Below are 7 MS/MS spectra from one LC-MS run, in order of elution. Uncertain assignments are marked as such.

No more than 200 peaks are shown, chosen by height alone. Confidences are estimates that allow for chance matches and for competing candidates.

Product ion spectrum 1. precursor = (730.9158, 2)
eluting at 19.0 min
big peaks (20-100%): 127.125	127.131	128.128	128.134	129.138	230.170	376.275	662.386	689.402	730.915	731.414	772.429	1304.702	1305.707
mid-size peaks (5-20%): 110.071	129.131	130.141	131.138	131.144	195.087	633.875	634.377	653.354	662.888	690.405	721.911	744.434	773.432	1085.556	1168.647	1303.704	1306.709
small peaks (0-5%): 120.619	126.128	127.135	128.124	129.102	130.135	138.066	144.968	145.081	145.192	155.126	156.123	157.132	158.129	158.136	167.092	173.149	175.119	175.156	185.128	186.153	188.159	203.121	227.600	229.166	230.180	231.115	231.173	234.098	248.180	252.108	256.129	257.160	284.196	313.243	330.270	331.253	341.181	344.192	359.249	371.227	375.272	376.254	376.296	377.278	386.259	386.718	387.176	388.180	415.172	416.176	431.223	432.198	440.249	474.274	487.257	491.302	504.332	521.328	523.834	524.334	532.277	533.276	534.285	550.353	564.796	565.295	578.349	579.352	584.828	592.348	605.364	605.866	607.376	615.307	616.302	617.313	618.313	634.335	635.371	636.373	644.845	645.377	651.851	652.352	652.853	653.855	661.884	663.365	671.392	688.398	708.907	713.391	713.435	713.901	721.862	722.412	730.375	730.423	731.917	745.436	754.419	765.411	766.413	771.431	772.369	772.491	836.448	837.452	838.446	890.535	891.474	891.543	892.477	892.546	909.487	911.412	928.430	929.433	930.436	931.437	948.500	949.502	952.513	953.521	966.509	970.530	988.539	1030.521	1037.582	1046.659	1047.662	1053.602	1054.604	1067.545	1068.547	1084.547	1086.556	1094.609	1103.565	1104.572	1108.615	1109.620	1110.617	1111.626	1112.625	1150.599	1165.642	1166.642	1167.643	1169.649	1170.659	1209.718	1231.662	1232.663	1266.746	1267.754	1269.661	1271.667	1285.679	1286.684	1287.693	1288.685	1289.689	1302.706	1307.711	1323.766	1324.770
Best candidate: HGGYK(tmt)PTDK(tmt)
Confidence in the match: very high
Next best: none close
Intensity explained: 74%; Measured neutral mass: 1459.817 Da
Peak assignments:
y1 376.275
y2 491.302
y3 592.348
y4 689.402
y5 1046.659
y5(2+) 523.834
y6 1209.718
y6(2+) 605.364
y7 1266.746
y7(2+) 633.875
y8 1323.766
y8(2+) 662.386
b2 195.087
b3 252.108
b4 415.172
b5 772.429
b5(2+) 386.718
b7 970.530
b8 1085.556
y1-17 359.249
y2-17 474.274
y4-18 671.392
b3-18 234.098
b5-18 754.419
b7-18 952.513
b8-18 1067.545
a2 167.092
a4 387.176
a5 744.434
prec-18(2+) 721.911
prec(2+) 730.915
internal-YK(tmt) 521.328
internal-GYK(tmt) 578.349
internal-GGYK(tmt) 635.371
immonium H 110.071
whole tag 230.170
reporter ion 126.128
reporter ion 127.125
reporter ion 127.131
reporter ion 127.135
reporter ion 128.124
reporter ion 128.128
reporter ion 128.134
reporter ion 129.131
reporter ion 129.138
reporter ion 130.135
reporter ion 130.141
reporter ion 131.138
reporter ion 131.144
whole tag iso1 231.173
y1 iso1 377.278
a4 iso1 388.180
b4 iso1 416.176
y5(2+) iso1 524.334
internal-GYK(tmt) iso1 579.352
y6(2+) iso1 605.866
y7(2+) iso1 634.377
internal-GGYK(tmt) iso1 636.373
y8(2+) iso1 662.888
y4 iso1 690.405
prec-18(2+) iso1 722.412
prec(2+) iso1 731.414
prec(2+) iso2 731.917
a5 iso1 745.436
b5 iso1 773.432
b7-18 iso1 953.521
y5 iso1 1047.662
b8-18 iso1 1068.547
b8 iso1 1086.556
y7 iso1 1267.754
y8 iso1 1324.770

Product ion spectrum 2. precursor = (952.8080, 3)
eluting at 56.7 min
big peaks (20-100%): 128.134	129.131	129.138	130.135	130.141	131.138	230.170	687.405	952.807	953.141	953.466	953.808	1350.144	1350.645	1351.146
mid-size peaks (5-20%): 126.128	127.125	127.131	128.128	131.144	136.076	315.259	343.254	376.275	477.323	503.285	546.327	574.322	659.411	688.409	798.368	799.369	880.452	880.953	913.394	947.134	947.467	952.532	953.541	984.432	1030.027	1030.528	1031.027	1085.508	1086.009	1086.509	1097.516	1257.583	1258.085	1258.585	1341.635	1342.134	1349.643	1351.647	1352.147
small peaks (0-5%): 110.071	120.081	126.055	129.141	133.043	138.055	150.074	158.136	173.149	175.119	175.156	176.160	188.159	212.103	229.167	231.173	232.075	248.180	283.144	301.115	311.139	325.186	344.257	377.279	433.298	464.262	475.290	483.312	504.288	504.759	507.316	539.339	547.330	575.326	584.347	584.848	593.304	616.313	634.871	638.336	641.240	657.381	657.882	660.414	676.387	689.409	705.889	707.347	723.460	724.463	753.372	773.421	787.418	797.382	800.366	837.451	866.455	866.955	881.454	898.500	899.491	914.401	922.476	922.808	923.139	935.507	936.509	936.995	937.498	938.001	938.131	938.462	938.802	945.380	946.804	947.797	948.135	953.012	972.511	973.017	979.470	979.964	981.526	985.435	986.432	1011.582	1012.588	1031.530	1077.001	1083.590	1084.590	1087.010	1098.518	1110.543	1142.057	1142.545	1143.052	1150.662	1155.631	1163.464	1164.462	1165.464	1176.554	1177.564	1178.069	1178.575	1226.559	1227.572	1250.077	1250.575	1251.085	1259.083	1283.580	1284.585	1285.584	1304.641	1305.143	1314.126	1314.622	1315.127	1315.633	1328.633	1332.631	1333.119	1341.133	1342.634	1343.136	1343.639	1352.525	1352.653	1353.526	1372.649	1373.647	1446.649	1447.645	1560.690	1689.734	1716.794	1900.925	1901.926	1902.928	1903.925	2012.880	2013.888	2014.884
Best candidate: not identified
Measured neutral mass: 2855.402 Da

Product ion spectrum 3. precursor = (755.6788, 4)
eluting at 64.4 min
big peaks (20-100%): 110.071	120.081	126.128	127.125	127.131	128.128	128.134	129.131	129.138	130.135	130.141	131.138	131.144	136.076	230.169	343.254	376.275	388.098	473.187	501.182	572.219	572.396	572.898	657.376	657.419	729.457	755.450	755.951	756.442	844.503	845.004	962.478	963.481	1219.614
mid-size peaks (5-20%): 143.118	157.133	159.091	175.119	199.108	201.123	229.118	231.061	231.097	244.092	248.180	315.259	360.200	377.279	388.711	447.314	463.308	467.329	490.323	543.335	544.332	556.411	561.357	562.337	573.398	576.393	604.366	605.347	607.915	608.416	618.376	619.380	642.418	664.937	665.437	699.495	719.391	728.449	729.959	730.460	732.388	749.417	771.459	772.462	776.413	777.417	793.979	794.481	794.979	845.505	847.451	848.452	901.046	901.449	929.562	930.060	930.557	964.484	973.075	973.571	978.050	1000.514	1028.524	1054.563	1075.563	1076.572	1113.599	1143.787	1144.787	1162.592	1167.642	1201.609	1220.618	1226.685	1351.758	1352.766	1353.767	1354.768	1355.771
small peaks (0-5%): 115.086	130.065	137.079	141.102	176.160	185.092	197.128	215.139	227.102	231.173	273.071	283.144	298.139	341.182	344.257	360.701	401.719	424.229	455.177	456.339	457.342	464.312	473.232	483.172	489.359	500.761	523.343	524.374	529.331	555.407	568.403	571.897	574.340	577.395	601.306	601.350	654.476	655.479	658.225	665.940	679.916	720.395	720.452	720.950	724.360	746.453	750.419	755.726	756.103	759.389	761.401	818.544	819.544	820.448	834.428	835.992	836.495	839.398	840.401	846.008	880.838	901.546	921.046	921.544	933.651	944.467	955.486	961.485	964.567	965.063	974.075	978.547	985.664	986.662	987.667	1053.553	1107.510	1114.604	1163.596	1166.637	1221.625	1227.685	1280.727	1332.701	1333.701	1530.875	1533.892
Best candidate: (tmt)-IFNN(deam)GADLSGITEENAPLK(tmt)LSK(tmt)
Confidence in the match: high
Next best: (tmt)-IFN(deam)NGADLSGITEENAPLK(tmt)LSK(tmt) (very low)
Localization is not certain.
Intensity explained: 59%; Measured neutral mass: 3018.686 Da
Peak assignments (top candidate):
y1 376.275
y2 463.308
y3 576.393
y4 933.651
y4(2+) 467.329
y6 1143.787
y6(2+) 572.396
y7(2+) 607.915
y8(2+) 664.937
y9(2+) 729.457
y10(2+) 793.979
y11(2+) 844.503
y12(2+) 901.046
y13(2+) 929.562
y14(2+) 973.075
b1 343.254
b2 490.323
b3 604.366
b4 719.391
b5 776.413
b6 847.451
b7 962.478
b8 1075.563
b9 1162.592
b10 1219.614
b11 1332.701
y9-18(2+) 720.452
y9-17(2+) 720.950
y11-17(2+) 835.992
y13-17(2+) 921.046
y14-17(2+) 964.567
b5-17 759.389
b7-18 944.467
b10-18 1201.609
a1 315.259
internal-IT-18 197.128
internal-LS 201.123
internal-IT 215.139
internal-DL 229.118
internal-TE 231.097
internal-EN 244.092
internal-PLK(tmt) 568.403
immonium F 120.081
whole tag 230.169
reporter ion 126.128
reporter ion 127.125
reporter ion 127.131
reporter ion 128.128
reporter ion 128.134
reporter ion 129.131
reporter ion 129.138
reporter ion 130.135
reporter ion 130.141
reporter ion 131.138
reporter ion 131.144
whole tag iso1 231.173
b1 iso1 344.257
y1 iso1 377.279
y2 iso1 464.312
y6(2+) iso1 572.898
y6(2+) iso2 573.398
y3 iso1 577.395
y7(2+) iso1 608.416
y8(2+) iso1 665.437
y8(2+) iso2 665.940
b4 iso1 720.395
y9(2+) iso1 729.959
y9(2+) iso2 730.460
b5 iso1 777.417
y10(2+) iso1 794.481
y10(2+) iso2 794.979
y11-17(2+) iso1 836.495
y11(2+) iso1 845.004
y11(2+) iso2 845.505
y11(2+) iso3 846.008
b6 iso1 848.452
y12(2+) iso1 901.546
y13-17(2+) iso1 921.544
y13(2+) iso1 930.060
y13(2+) iso2 930.557
b7 iso1 963.481
b7 iso2 964.484
y14-17(2+) iso1 965.063
y14(2+) iso1 973.571
y14(2+) iso2 974.075
b8 iso1 1076.572
y6 iso1 1144.787
b9 iso1 1163.596
b10 iso1 1220.618
b10 iso2 1221.625
b11 iso1 1333.701

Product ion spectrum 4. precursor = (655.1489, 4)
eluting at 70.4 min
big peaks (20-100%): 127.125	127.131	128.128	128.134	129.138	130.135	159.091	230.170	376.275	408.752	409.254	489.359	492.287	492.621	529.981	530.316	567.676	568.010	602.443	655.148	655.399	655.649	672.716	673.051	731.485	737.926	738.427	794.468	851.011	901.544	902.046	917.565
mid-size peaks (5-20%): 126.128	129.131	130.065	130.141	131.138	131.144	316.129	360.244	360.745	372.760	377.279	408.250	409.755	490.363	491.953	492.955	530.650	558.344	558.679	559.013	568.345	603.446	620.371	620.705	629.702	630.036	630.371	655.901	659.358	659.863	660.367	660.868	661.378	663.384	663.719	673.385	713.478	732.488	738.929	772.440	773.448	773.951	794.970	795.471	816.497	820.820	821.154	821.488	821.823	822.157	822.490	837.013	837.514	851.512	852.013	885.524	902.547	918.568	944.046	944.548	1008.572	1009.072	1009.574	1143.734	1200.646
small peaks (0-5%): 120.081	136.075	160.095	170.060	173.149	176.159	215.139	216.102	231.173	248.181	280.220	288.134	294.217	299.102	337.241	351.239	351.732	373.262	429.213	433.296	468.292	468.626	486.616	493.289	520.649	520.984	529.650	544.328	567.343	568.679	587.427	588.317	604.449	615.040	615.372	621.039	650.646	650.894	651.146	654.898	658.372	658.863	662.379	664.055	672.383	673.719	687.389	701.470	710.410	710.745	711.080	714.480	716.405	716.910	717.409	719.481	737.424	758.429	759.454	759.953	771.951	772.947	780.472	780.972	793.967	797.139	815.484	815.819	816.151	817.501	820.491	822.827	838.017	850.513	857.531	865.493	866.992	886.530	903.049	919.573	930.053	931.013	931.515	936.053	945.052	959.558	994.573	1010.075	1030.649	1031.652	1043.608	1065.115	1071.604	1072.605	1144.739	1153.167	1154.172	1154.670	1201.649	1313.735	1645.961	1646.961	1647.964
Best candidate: (tmt)-K(tmt)NN(deam)GK(tmt)EDLIWEILK(tmt)
Confidence in the match: very high
Next best: none close
Intensity explained: 78%; Measured neutral mass: 2616.566 Da
Peak assignments:
y1 376.275
y2 489.359
y3 602.443
y4 731.485
y5 917.565
y6 1030.649
y7 1143.734
y11(2+) 901.544
b1 587.427
b1(2+) 294.217
b2 701.470
b2(2+) 351.239
b3 816.497
b3(2+) 408.752
b7(2+) 737.926
b7(3+) 492.287
b8(2+) 794.468
b8(3+) 529.981
b9(2+) 851.011
b9(3+) 567.676
b10(2+) 944.046
b10(3+) 629.702
b11(2+) 1008.572
b11(3+) 672.716
b12(2+) 1065.115
b12(3+) 710.410
y4-18 713.478
prec-18(4+) 650.646
prec-17(4+) 650.894
prec(4+) 655.148
internal-WE-28 288.134
internal-WE 316.129
internal-IWE 429.213
internal-N(deam)GK(tmt) 530.316
internal-GK(tmt)E 544.328
internal-N(deam)GK(tmt)E 659.358
immonium W 159.091
whole tag 230.170
reporter ion 126.128
reporter ion 127.125
reporter ion 127.131
reporter ion 128.128
reporter ion 128.134
reporter ion 129.131
reporter ion 129.138
reporter ion 130.135
reporter ion 130.141
reporter ion 131.138
reporter ion 131.144
immonium W iso1 160.095
whole tag iso1 231.173
y1 iso1 377.279
b3(2+) iso1 409.254
b3(2+) iso2 409.755
y2 iso1 490.363
b7(3+) iso1 492.621
b7(3+) iso2 492.955
b7(3+) iso3 493.289
b9(3+) iso1 568.010
b9(3+) iso2 568.345
b9(3+) iso3 568.679
y3 iso1 603.446
y3 iso2 604.449
b10(3+) iso1 630.036
b10(3+) iso2 630.371
prec-17(4+) iso1 651.146
prec(4+) iso1 655.399
prec(4+) iso2 655.649
prec(4+) iso3 655.901
internal-N(deam)GK(tmt)E iso1 660.367
b11(3+) iso1 673.051
b11(3+) iso2 673.385
b11(3+) iso3 673.719
b12(3+) iso1 710.745
b12(3+) iso2 711.080
y4-18 iso1 714.480
y4 iso1 732.488
b7(2+) iso1 738.427
b7(2+) iso2 738.929
b8(2+) iso1 794.970
b8(2+) iso2 795.471
b3 iso1 817.501
b9(2+) iso1 851.512
b9(2+) iso2 852.013
y11(2+) iso1 902.046
y11(2+) iso2 902.547
y11(2+) iso3 903.049
y5 iso1 918.568
y5 iso2 919.573
b10(2+) iso1 944.548
b10(2+) iso2 945.052
b11(2+) iso1 1009.072
b11(2+) iso2 1009.574
b11(2+) iso3 1010.075
y6 iso1 1031.652
y7 iso1 1144.739

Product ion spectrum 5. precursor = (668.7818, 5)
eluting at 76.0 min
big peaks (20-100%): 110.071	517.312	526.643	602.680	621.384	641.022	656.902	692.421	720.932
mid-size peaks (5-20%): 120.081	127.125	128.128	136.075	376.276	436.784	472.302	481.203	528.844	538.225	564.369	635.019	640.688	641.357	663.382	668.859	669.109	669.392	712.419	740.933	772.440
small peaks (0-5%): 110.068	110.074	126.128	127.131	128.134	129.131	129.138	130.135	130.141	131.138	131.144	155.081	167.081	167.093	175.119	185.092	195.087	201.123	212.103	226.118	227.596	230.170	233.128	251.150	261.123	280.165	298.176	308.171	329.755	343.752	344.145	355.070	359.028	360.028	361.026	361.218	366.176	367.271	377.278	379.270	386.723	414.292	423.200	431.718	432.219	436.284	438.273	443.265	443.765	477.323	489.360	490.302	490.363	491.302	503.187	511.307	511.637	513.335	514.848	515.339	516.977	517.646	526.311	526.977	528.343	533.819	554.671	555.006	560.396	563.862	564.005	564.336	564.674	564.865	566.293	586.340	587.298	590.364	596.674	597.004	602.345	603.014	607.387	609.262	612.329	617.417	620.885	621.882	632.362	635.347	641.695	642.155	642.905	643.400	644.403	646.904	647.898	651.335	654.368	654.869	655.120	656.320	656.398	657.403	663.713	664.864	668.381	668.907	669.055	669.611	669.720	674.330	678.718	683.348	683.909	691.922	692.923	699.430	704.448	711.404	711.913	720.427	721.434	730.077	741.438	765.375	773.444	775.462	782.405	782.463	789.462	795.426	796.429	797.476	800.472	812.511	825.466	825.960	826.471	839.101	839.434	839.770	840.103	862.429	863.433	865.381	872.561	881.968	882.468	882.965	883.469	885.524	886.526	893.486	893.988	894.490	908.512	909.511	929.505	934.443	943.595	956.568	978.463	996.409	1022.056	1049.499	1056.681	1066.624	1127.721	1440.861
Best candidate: (tmt)-AITQELPSLLGSIGLGK(tmt)NPGAPNC(cam)DK(tmt) picked at isotope +2
Confidence in the match: high
Next best: none close
Intensity explained: 12%; Measured neutral mass: 3338.873 Da (M+2 peak)
Peak assignments:
y1 376.276
y2 491.302
y3 651.335
y4 765.375
y5 862.429
y5(2+) 431.718
y13(2+) 893.486
y16(2+) 1022.056
b2 414.292
b3 515.339
b5 772.440
b6 885.524
y5-17(2+) 423.200
prec(5+) 668.381
whole tag 230.170
reporter ion 126.128
reporter ion 127.125
reporter ion 127.131
reporter ion 128.128
reporter ion 128.134
reporter ion 129.131
reporter ion 129.138
reporter ion 130.135
reporter ion 130.141
reporter ion 131.138
reporter ion 131.144
y1 iso1 377.278
y5(2+) iso1 432.219
b5 iso1 773.444
y5 iso1 863.433
b6 iso1 886.526
y13(2+) iso1 893.988
y13(2+) iso2 894.490

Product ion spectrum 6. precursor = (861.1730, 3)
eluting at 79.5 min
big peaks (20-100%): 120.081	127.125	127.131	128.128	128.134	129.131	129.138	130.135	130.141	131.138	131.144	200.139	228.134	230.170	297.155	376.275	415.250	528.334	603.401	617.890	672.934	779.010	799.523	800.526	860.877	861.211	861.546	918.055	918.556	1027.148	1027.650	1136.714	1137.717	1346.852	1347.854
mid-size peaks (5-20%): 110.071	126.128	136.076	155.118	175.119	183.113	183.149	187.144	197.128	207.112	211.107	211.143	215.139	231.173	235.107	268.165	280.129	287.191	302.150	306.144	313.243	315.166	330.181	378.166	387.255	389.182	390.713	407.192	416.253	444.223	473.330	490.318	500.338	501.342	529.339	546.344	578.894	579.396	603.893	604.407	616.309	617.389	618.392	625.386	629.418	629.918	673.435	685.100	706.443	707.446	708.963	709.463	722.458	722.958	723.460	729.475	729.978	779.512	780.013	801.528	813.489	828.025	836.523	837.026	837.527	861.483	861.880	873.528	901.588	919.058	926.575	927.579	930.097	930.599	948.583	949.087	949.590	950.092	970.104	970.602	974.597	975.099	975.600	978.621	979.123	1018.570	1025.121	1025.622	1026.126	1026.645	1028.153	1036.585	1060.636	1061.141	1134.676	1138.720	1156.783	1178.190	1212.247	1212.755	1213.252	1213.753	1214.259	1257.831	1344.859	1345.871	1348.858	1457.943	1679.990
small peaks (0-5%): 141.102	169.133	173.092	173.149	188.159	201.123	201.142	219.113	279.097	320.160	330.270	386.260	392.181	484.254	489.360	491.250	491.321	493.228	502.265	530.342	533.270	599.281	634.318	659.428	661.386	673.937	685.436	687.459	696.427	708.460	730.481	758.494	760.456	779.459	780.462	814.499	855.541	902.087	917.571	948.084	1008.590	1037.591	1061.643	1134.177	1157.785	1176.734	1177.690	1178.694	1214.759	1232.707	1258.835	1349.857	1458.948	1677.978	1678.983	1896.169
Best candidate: NLSFATIYDVLSTK(tmt)PVLNK(tmt)
Confidence in the match: very high
Next best: none close
Intensity explained: 63%; Measured neutral mass: 2580.497 Da
Peak assignments:
y1 376.275
y2 490.318
y3 603.401
y5 799.523
y6 1156.783
y6(2+) 578.894
y7 1257.831
y7(2+) 629.418
y8 1344.859
y8(2+) 672.934
y9 1457.943
y9(2+) 729.475
y10(2+) 779.010
y11(2+) 836.523
y12(2+) 918.055
y13(2+) 974.597
y14(2+) 1025.121
y15(2+) 1060.636
y16(2+) 1134.177
y17(2+) 1177.690
b2 228.134
b3 315.166
b5 533.270
b6 634.318
b2-17 211.107
b3-18 297.155
b4-18 444.223
b6-18 616.309
a2 200.139
internal-PV-28 169.133
internal-AT 173.092
internal-LS-18 183.113
internal-TI-28 187.144
internal-PV 197.128
internal-LS 201.123
internal-SF-28 207.112
internal-TI 215.139
internal-FA 219.113
internal-SF 235.107
internal-YD 279.097
internal-FAT-18 302.150
internal-SFA 306.144
internal-FAT 320.160
internal-YDV 378.166
internal-IYD 392.181
internal-SFAT 407.192
internal-IYDV 491.250
internal-TIYD 493.228
internal-STK(tmt)-18 528.334
internal-STK(tmt) 546.344
internal-LSTK(tmt) 659.428
immonium F 120.081
immonium Y 136.076
whole tag 230.170
reporter ion 126.128
reporter ion 127.125
reporter ion 127.131
reporter ion 128.128
reporter ion 128.134
reporter ion 129.131
reporter ion 129.138
reporter ion 130.135
reporter ion 130.141
reporter ion 131.138
reporter ion 131.144
a2 iso1 201.142
whole tag iso1 231.173
y2 iso1 491.321
internal-STK(tmt)-18 iso1 529.339
internal-STK(tmt)-18 iso2 530.342
y6(2+) iso1 579.396
y3 iso1 604.407
y7(2+) iso1 629.918
y8(2+) iso1 673.435
y8(2+) iso2 673.937
y9(2+) iso1 729.978
y9(2+) iso2 730.481
y10(2+) iso1 779.512
y10(2+) iso2 780.013
y5 iso1 800.526
y5 iso2 801.528
y11(2+) iso1 837.026
y11(2+) iso2 837.527
y12(2+) iso1 918.556
y12(2+) iso2 919.058
y13(2+) iso1 975.099
y13(2+) iso2 975.600
y14(2+) iso1 1025.622
y14(2+) iso2 1026.126
y15(2+) iso1 1061.141
y15(2+) iso2 1061.643
y16(2+) iso1 1134.676
y6 iso1 1157.785
y17(2+) iso1 1178.190
y17(2+) iso2 1178.694
y7 iso1 1258.835
y8 iso1 1345.871
y9 iso1 1458.948

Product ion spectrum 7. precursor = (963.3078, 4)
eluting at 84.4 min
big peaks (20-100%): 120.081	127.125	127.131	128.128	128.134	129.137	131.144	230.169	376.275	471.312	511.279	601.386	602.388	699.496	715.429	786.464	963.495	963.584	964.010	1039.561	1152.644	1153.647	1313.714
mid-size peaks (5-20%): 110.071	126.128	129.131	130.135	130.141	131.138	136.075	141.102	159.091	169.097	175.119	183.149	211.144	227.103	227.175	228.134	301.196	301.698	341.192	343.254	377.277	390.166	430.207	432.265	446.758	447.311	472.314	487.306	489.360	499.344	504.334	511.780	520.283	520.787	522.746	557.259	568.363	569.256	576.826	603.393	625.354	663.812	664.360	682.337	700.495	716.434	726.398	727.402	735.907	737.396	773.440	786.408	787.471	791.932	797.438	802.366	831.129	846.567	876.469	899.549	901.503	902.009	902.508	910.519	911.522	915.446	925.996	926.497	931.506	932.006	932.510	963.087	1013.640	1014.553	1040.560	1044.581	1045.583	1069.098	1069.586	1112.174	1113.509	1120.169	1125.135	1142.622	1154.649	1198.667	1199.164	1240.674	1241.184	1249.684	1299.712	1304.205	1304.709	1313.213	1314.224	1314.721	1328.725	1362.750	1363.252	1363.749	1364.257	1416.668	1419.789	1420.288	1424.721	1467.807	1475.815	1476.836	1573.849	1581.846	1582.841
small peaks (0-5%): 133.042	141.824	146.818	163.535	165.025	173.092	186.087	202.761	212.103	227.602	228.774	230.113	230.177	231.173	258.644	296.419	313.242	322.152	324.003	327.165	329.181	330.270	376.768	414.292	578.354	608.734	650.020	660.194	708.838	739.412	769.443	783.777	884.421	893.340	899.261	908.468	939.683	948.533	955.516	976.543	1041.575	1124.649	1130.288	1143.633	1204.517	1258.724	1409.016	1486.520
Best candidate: (tmt)-LQPPSGTELPAFNPIVHPSAITQVLLLANPQK(tmt) picked at isotope +1
Confidence in the match: very high
Next best: none close
Intensity explained: 60%; Measured neutral mass: 3849.202 Da (M+1 peak)
Peak assignments:
y1 376.275
y2 504.334
y3 601.386
y3(2+) 301.196
y4 715.429
y5 786.464
y6 899.549
b1 343.254
b2 471.312
b3 568.363
b7 910.519
b8 1039.561
b9 1152.644
b12 1467.807
b13 1581.846
b17(2+) 1014.553
b21(2+) 1198.667
b23(2+) 1313.213
b24(2+) 1362.750
y2-17 487.306
y5-17 769.443
b22-17(2+) 1240.674
b23-18(2+) 1304.205
b23-17(2+) 1304.709
a9 1124.649
internal-PA-28 141.102
internal-PA 169.097
internal-LP-28 183.149
internal-AN 186.087
internal-LP 211.144
internal-NP 212.103
internal-LL 227.175
internal-QV 228.134
internal-TQ 230.113
internal-HPS 322.152
internal-TQV 329.181
internal-PAFN 430.207
internal-PPSGTE 569.256
immonium H 110.071
immonium F 120.081
whole tag 230.169
reporter ion 126.128
reporter ion 127.125
reporter ion 127.131
reporter ion 128.128
reporter ion 128.134
reporter ion 129.131
reporter ion 129.137
reporter ion 130.135
reporter ion 130.141
reporter ion 131.138
reporter ion 131.144
whole tag iso1 231.173
y3(2+) iso1 301.698
y1 iso1 377.277
b2 iso1 472.314
y3 iso1 602.388
y3 iso2 603.393
y4 iso1 716.434
y5 iso1 787.471
b7 iso1 911.522
b8 iso1 1040.560
b9 iso1 1153.647
b9 iso2 1154.649
b21(2+) iso1 1199.164
b22-17(2+) iso1 1241.184
b23(2+) iso1 1313.714
b23(2+) iso2 1314.224
b23(2+) iso3 1314.721
b24(2+) iso1 1363.252
b24(2+) iso2 1363.749
b24(2+) iso3 1364.257
b13 iso1 1582.841

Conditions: The sample under study is from Mus musculus. Tissue-resolved proteome and N-glycoproteome atlas of adult male and female C57BL/6N mice across many tissues. Each tissue was analysed as a TMT 11-plex set of five males and five females plus a pooled reference. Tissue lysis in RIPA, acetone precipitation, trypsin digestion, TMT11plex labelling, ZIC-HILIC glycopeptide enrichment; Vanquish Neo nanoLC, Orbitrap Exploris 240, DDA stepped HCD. The protein sample was treated with trypsin for digestion. Fragmentation by HCD; spectra measured on Orbitrap Exploris 240.